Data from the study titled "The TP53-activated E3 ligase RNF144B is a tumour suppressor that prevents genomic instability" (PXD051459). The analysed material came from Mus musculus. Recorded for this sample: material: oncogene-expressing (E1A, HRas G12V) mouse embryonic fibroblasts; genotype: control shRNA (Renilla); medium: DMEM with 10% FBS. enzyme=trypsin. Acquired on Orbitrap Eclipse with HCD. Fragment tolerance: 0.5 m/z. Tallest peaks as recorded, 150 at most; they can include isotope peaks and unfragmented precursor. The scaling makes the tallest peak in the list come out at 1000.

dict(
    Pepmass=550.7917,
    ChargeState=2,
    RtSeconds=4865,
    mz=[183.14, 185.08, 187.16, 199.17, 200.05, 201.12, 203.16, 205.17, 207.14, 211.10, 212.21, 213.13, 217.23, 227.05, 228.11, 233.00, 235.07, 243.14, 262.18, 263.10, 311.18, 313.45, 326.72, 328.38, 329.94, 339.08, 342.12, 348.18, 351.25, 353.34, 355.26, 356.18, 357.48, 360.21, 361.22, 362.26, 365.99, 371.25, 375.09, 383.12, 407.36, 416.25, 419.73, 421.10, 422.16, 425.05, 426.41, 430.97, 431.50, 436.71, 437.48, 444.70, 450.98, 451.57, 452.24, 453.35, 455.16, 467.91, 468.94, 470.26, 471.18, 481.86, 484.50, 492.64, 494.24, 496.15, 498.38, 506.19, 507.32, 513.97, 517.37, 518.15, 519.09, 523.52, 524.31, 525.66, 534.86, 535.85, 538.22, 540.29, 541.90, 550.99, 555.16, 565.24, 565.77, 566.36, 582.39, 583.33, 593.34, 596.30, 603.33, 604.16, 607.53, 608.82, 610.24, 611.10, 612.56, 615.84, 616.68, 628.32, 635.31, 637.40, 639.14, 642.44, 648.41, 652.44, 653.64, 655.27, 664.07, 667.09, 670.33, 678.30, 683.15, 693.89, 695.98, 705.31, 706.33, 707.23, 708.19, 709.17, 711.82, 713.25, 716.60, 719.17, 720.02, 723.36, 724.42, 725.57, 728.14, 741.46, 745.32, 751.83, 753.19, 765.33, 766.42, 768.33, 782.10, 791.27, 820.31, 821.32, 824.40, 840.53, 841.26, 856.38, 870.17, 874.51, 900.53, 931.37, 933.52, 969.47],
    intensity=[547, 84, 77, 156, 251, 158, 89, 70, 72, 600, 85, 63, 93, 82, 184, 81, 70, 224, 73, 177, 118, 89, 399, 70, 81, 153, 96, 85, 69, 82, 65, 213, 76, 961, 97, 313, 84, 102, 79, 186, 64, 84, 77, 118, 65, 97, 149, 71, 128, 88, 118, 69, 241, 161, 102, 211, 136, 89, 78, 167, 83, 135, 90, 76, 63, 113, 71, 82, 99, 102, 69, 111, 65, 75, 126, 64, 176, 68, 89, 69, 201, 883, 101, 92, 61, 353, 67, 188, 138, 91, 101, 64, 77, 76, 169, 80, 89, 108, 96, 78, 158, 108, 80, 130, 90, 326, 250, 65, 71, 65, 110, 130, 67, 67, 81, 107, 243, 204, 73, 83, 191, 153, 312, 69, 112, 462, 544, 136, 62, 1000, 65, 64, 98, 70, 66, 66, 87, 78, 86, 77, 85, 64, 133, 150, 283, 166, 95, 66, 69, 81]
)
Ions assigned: 741.46 b7+ | 360.21 y3+ | 724.42 b7-NH3+ | 723.36 b7-H2O+ | 652.44 b6-H2O+ | 243.14 b2+ | 356.18 b3+ | 541.90 precursor-H2O++ | 583.33 b5+ | 263.10 y2+ | 470.26 b4+ | 339.08 b3-NH3+ | 725.57 b7-NH3+ isotope | 670.33 b6+ | 452.24 b4-H2O+ | 361.22 y3+ isotope | 933.52 b9-H2O+ | 745.32 y7+ | 840.53 y8-H2O+
Putative peptide: QNINLSAPIM
Confidence: almost certain
Mods: none
Elemental formula: C47H81N13O15S
Calculated mass: 1099.5696 Da
Share of listed intensity explained: 25%
Cleavages seen: 7 of 9
Protein match: DNA replication licensing factor MCM6 (Mcm6, P97311)
Residues whose order the peaks leave open: Q1-N2, I9-M10